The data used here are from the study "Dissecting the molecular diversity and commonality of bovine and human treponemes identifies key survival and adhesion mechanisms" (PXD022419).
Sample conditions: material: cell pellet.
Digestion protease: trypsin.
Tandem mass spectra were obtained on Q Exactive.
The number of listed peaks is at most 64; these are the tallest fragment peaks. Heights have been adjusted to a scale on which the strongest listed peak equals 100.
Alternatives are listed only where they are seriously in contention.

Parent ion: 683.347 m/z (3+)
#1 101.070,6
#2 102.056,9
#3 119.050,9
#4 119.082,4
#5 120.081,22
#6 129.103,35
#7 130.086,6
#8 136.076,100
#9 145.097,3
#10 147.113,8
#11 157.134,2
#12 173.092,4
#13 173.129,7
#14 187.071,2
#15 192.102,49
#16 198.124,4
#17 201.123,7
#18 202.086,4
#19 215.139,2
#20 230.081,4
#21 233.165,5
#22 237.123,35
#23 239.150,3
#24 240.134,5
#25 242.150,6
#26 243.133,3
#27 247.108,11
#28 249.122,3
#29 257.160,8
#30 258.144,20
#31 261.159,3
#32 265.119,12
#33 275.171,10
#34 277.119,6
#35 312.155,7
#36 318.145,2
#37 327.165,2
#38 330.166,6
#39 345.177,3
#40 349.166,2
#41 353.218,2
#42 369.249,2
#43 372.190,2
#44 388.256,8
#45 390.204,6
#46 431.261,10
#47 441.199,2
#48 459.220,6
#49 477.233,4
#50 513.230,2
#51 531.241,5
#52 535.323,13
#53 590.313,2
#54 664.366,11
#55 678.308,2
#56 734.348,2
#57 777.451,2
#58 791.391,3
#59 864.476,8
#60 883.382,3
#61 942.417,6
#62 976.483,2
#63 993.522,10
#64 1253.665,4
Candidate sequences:
* YTADSKEFIESIEFLQK | high, 99%
Mods: none; Bonds covered: 11 of 16; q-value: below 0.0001
Fragment matches: 147.113 is y1; 275.171 is y2; 388.256 is y3; 535.323 is y4; 664.366 is y5; 777.451 is y6; 864.476 is y7; 993.522 is y8; 1253.665 is y10; 265.119 is b2; 942.417 is b8; 129.103 is y1-H2O; 130.086 is y1-NH3; 257.160 is y2-H2O; 258.144 is y2-NH3; 247.108 is b2-H2O; 318.145 is b3-H2O; 237.123 is a2; 145.097 is internal-TA-CO; 173.092 is internal-TA; 173.129 is internal-SI-CO; 187.071 is internal-AD; 201.123 is internal-SI; 215.139 is internal-IE-CO; 233.165 is internal-FI-CO; 242.150 is internal-LQ; 243.133 is internal-IE; 249.122 is internal-EF-CO; 261.159 is internal-FI; 277.119 is internal-EF; 312.155 is internal-IES-H2O; 327.165 is internal-SKE-H2O; 330.166 is internal-IES; 345.177 is internal-SKE; 372.190 is internal-EFI-H2O; 390.204 is internal-EFI; 477.233 is internal-FIES; 101.070 is imm(Q); 102.056 is imm(E); 120.081 is imm(F); 136.076 is imm(Y)